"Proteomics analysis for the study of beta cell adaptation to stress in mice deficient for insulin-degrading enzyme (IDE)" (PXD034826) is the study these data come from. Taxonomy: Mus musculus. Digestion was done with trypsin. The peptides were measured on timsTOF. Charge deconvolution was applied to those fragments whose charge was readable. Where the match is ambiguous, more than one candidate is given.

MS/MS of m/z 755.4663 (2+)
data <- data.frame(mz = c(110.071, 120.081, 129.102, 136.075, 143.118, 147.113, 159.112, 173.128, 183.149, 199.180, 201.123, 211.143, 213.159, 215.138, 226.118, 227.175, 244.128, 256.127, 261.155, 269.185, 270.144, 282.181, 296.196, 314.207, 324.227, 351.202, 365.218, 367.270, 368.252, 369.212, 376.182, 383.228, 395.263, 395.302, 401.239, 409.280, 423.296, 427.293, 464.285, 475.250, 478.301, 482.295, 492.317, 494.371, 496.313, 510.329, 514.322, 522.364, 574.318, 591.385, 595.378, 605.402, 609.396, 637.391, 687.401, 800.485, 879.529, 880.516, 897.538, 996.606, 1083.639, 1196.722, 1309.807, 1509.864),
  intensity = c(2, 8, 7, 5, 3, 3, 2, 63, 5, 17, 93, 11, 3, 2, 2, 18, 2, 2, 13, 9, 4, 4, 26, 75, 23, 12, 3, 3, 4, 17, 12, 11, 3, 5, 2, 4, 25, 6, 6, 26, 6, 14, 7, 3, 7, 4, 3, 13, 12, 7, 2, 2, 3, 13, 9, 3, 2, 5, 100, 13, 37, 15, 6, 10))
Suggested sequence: SILLSVPLLVVDNK
Conf.: confident, 99%
Calculated mass: 1508.9178 Da
Bonds covered: 12 of 13
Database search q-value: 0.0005
Source protein: Coatomer subunit alpha (Copa, Q8CIE6)
Protein's organism: Mus musculus
Labelled peaks:
m/z 147.11: y1+
m/z 261.16: y2+
m/z 376.18: y3+
m/z 475.25: y4+
m/z 574.32: y5+
m/z 687.40: y6+
m/z 800.49: y7+
m/z 897.54: y8+
m/z 996.61: y9+
m/z 1083.64: y10+
m/z 1196.72: y11+
m/z 1309.81: y12+
m/z 201.12: b2+
m/z 314.21: b3+
m/z 427.29: b4+
m/z 514.32: b5+
m/z 129.10: y1-H2O+
m/z 244.13: y2-NH3+
m/z 879.53: y8-H2O+
m/z 880.52: y8-NH3+
m/z 296.20: b3-H2O+
m/z 409.28: b4-H2O+
m/z 496.31: b5-H2O+
m/z 595.38: b6-H2O+
m/z 173.13: a2+
m/z 183.15: int(PL-CO)
m/z 199.18: int(IL-CO)
m/z 211.14: int(PL)
m/z 213.16: int(LV)
m/z 227.18: int(IL)
m/z 324.23: int(PLL)
m/z 423.30: int(VPLL)
m/z 522.36: int(PLLVV)
m/z 637.39: int(PLLVVD)